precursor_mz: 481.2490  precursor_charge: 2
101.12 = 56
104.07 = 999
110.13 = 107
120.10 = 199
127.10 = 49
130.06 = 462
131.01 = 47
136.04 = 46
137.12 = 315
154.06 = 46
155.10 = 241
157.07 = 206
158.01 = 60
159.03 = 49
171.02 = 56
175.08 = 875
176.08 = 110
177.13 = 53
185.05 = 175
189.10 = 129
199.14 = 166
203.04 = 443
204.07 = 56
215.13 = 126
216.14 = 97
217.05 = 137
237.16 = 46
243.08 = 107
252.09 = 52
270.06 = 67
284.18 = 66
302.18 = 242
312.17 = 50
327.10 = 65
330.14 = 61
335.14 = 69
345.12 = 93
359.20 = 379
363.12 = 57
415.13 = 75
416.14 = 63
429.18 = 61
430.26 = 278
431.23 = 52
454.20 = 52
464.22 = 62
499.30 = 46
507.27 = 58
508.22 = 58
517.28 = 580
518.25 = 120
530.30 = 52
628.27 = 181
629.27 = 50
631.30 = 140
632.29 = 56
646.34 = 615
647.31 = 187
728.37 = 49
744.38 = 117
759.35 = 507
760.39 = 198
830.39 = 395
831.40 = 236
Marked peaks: 120.10 Imm-F; 137.12 y1-H2O; 155.10 y1; 175.08 a2; 185.05 b2-H2O; 203.04 b2; 284.18 y2-H2O; 302.18 y2; 359.20 y3; 430.26 y4; 431.23 y4 M+1; 499.30 y5-H2O; 517.28 y5; 518.25 y5 M+1; 628.27 y6-H2O; 646.34 y6; 647.31 y6 M+1; 759.35 y7; 760.39 y7 M+1; 830.39 y8; 831.40 y8 M+1
Putative peptide: MAIESAGFK(+8.01)
ID confidence: 99%
Modifications: a heavy SILAC label on K9
Elemental formula: C36[13C]6H68N8[15N]2O13S
Theoretical neutral mass: 960.4830 Da
Error: +0.5 ppm
Share of listed intensity explained: 58%
Backbone bonds with an ion: 8 of 8
Protein's organism: Homo sapiens
Measured neutral mass: 960.483 Da
Stretches of unproven order: none

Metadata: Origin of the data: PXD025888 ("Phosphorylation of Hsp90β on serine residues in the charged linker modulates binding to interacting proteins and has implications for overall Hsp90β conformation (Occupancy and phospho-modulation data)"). The sample comes from Homo sapiens. Which instrument? Orbitrap Fusion. The fragment scans are low resolution (about ±0.5 m/z).